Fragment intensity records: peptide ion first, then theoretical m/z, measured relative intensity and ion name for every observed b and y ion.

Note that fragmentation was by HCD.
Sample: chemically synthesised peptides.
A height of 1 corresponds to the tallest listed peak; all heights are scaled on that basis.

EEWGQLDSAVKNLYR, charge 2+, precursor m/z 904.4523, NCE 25
175.1190; 0.100 (y1+)
259.0925; 0.087 (b2+)
338.1823; 0.078 (y2+)
445.1718; 0.051 (b3+)
451.2664; 0.054 (y3+)
475.7745; 0.006 (y8++)
502.1932; 0.064 (b4+)
533.2880; 0.009 (y9++)
565.3093; 0.167 (y4+)
589.8300; 0.030 (y10++)
630.2518; 0.103 (b5+)
653.8593; 0.075 (y11++)
682.3701; 0.311 (y12++)
693.4042; 0.215 (y5+)
735.8648; 0.005 (b13++)
743.3359; 0.079 (b6+)
775.4097; 1.000 (y13++)
792.4727; 0.124 (y6+)
839.9310; 0.126 (y14++)
858.3629; 0.091 (b7+)
863.5098; 0.099 (y7+)
945.3948; 0.016 (b8+)
950.5418; 0.347 (y8+)
1016.4319; 0.041 (b9+)
1065.5687; 0.369 (y9+)
1115.5004; 0.048 (b10+)
1178.6528; 0.282 (y10+)
1243.5953; 0.013 (b11+)
1306.7114; 0.077 (y11+)
1357.6383; 0.016 (b12+)
1363.7328; 0.162 (y12+)
1470.7223; 0.031 (b13+)
1549.8121; 0.035 (y13+)
1633.7856; 0.030 (b14+)

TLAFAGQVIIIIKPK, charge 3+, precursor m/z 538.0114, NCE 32
147.1128; 0.707 (y1+)
215.1390; 1.000 (b2+)
244.1656; 0.623 (y2+)
286.1761; 0.161 (b3+)
372.2605; 0.181 (y3+)
485.3446; 0.344 (y4+)
590.3948; 0.127 (y11++)
598.4286; 0.532 (y5+)
663.9290; 0.142 (y12++)
689.3617; 0.113 (b7+)
699.4476; 0.591 (y13++)
711.5127; 1.000 (y6+)
788.4301; 0.109 (b8+)
824.5968; 0.638 (y7+)
923.6652; 0.422 (y8+)
1108.7452; 0.156 (y10+)

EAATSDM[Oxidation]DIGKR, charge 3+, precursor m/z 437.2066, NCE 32
175.1190; 1.000 (y1+)
303.2139; 0.104 (y2+)
360.2354; 0.409 (y3+)
368.1945; 0.249 (y6++)
425.7080; 0.201 (y7++)
469.2240; 0.424 (y8++)
473.3195; 0.242 (y4+)
519.7479; 0.222 (y9++)
588.3464; 0.185 (y5+)
735.3818; 0.102 (y6+)
850.4088; 0.089 (y7+)

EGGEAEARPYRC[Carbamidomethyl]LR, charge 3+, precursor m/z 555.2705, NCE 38
175.1190; 0.581 (y1+)
187.0713; 1.000 (b2+)
224.6205; 0.018 (y3++)
244.0928; 0.347 (b3+)
288.2030; 0.114 (y2+)
302.6710; 0.036 (y4++)
373.1354; 0.040 (b4+)
384.2027; 0.026 (y5++)
432.7291; 0.765 (y6++)
444.1725; 0.020 (b5+)
448.2337; 0.226 (y3+)
510.7796; 0.041 (y7++)
546.2982; 0.540 (y8++)
604.3348; 0.023 (y4+)
608.7889; 0.073 (b11++)
610.8195; 0.271 (y9++)
646.3380; 0.579 (y10++)
688.8042; 0.087 (b12++)
710.8593; 0.135 (y11++)
739.3701; 0.381 (y12++)
745.3463; 0.204 (b13++)
767.3981; 0.022 (y5+)
767.8808; 0.694 (y13++)
800.3533; 0.030 (b8+)
864.4509; 0.093 (y6+)

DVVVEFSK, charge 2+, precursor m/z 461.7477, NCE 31
147.1128; 0.055 (y1+)
215.1026; 0.485 (b2+)
234.1448; 0.200 (y2+)
314.1711; 0.069 (b3+)
354.7000; 0.033 (y6++)
381.2133; 0.278 (y3+)
413.2395; 0.005 (b4+)
510.2558; 0.318 (y4+)
609.3243; 0.574 (y5+)
708.3926; 1.000 (y6+)

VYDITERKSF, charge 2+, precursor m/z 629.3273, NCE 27
166.0863; 0.048 (y1+)
253.1183; 0.086 (y2+)
263.1390; 0.233 (b2+)
378.1660; 0.431 (b3+)
381.2133; 0.032 (y3+)
384.2060; 0.014 (y6++)
440.7480; 0.115 (y7++)
491.2500; 0.034 (b4+)
498.2614; 0.284 (y8++)
503.2718; 0.036 (b8++)
537.3143; 0.115 (y4+)
546.7878; 0.207 (b9++)
579.7931; 0.632 (y9++)
592.2977; 0.024 (b5+)
666.3569; 0.107 (y5+)
767.4046; 0.601 (y6+)
877.4414; 0.027 (b7+)
880.4887; 0.282 (y7+)
995.5156; 1.000 (y8+)
1005.5364; 0.108 (b8+)
1158.5790; 0.160 (y9+)

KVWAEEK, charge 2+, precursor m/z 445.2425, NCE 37
147.1128; 1.000 (y1+)
276.1554; 0.558 (y2+)
405.1980; 0.181 (y3+)
476.2351; 0.532 (y4+)
662.3144; 0.832 (y5+)
761.3828; 0.248 (y6+)

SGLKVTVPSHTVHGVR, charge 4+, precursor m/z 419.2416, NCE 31
145.0608; 0.053 (b2+)
175.1190; 0.163 (y1+)
234.6375; 0.140 (y4++)
269.1524; 0.072 (y7+++)
293.6816; 0.074 (b6++)
330.5140; 0.496 (y9+++)
331.2088; 0.184 (y3+)
334.6956; 0.080 (y6++)
386.2398; 0.061 (b4+)
403.2250; 0.476 (y7++)
446.7410; 0.401 (y8++)
468.2677; 0.244 (y4+)
485.3082; 0.141 (b5+)
495.2674; 1.000 (y9++)
567.3362; 0.287 (y5+)
586.3559; 0.745 (b6+)
668.3839; 0.442 (y6+)
685.4243; 0.116 (b7+)
805.4427; 0.099 (y7+)
892.4748; 0.062 (y8+)

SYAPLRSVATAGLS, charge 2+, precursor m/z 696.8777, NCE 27
106.0499; 0.028 (y1+)
219.1339; 0.160 (y2+)
251.1026; 0.361 (b2+)
276.1554; 0.074 (y3+)
322.1397; 0.202 (b3+)
347.1925; 0.078 (y4+)
437.7427; 0.010 (b8++)
448.2402; 0.058 (y5+)
473.2613; 0.027 (b9++)
523.7851; 0.087 (b10++)
532.2766; 0.009 (b5+)
536.3115; 0.114 (y11++)
559.3036; 0.082 (b11++)
571.8300; 0.029 (y12++)
587.8144; 0.368 (b12++)
644.3564; 0.056 (b13++)
688.3777; 0.101 (b6+)
775.4097; 0.022 (b7+)
861.4789; 0.015 (y9+)
874.4781; 0.138 (b8+)
945.5153; 0.232 (b9+)
974.5629; 0.013 (y10+)
1046.5629; 0.186 (b10+)
1071.6157; 0.262 (y11+)
1117.6000; 0.280 (b11+)
1142.6528; 0.091 (y12+)
1174.6215; 1.000 (b12+)
1287.7056; 0.021 (b13+)